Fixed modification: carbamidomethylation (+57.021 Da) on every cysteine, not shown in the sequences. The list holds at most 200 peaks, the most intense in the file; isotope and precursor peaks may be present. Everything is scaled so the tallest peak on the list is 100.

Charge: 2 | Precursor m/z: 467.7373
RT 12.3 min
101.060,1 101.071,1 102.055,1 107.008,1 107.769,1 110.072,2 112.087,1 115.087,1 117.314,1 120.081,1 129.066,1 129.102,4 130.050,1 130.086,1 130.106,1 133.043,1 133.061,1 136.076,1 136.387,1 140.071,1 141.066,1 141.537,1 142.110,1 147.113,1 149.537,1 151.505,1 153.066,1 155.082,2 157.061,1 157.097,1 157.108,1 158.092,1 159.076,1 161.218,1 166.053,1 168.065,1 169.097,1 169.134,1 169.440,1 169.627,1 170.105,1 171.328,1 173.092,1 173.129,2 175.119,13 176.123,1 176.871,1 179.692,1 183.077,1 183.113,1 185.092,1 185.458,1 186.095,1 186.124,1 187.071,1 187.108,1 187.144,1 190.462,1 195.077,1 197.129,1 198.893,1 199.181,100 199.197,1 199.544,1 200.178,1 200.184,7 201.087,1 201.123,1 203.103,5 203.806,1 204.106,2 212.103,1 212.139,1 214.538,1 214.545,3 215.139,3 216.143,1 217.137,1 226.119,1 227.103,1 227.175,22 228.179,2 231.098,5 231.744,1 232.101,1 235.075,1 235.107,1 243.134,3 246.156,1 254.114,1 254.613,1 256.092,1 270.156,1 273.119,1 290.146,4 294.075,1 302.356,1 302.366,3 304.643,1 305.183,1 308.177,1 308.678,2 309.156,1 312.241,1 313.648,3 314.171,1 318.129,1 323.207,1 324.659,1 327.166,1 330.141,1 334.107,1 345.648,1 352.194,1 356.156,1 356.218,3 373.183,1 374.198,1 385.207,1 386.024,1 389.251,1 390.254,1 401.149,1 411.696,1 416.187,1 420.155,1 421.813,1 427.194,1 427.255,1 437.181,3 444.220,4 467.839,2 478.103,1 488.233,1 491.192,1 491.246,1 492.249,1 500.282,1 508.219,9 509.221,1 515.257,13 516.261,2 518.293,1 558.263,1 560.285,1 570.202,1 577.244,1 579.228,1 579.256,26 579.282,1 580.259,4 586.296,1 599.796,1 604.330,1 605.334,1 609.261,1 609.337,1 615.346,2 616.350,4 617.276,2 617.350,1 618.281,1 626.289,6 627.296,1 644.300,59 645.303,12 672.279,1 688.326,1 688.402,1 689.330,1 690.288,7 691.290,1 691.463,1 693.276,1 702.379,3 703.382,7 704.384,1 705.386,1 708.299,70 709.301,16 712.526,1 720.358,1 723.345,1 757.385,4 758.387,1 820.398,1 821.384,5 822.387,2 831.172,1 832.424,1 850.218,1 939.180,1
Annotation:
175.119  y1
290.146  y2
437.181  y3
508.219  y4
254.613  y4^2
579.256  y5
708.299  y6
821.384  y7
227.175  b2
356.218  b3
427.255  b4
157.108  y1-H2O
158.092  y1-NH3
273.119  y2-NH3
373.183  y3-CH4SO
420.155  y3-NH3
444.220  y4-CH4SO
491.192  y4-NH3
515.257  y5-CH4SO
644.300  y6-CH4SO
690.288  y6-H2O
345.648  y6-H2O^2
757.385  y7-CH4SO
199.181  a2
173.092  Q(deam)A-CO internal
201.087  Q(deam)A internal
215.139  IQ(deam)-CO internal
243.134  IQ(deam) internal
314.171  IQ(deam)A internal
334.107  AM(ox)D internal
385.207  IQ(deam)AA internal
112.087  R-NH3 immonium
176.123  y1 M+1
216.143  IQ(deam)-CO internal M+1
228.179  b2 M+1
509.221  y4 M+1
516.261  y5-CH4SO M+1
580.259  y5 M+1
645.303  y6-CH4SO M+1
691.290  y6-H2O M+1
709.301  y6 M+1
758.387  y7-CH4SO M+1
822.387  y7 M+1
Peptide: LIQ(deam)AAM(ox)DR
Conf.: 0.99
Not ruled out: none close
Theoretical neutral mass: 933.4590 Da; Error: +1.2 ppm; Intensity explained: 76%; Bonds covered: 7 of 7

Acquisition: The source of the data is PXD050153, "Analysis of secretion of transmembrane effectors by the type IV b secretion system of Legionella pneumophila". Sample source (organism): Legionella pneumophila. The proteins were cleaved with trypsin. Instrument used: Q Exactive. Fragmentation used: HCD.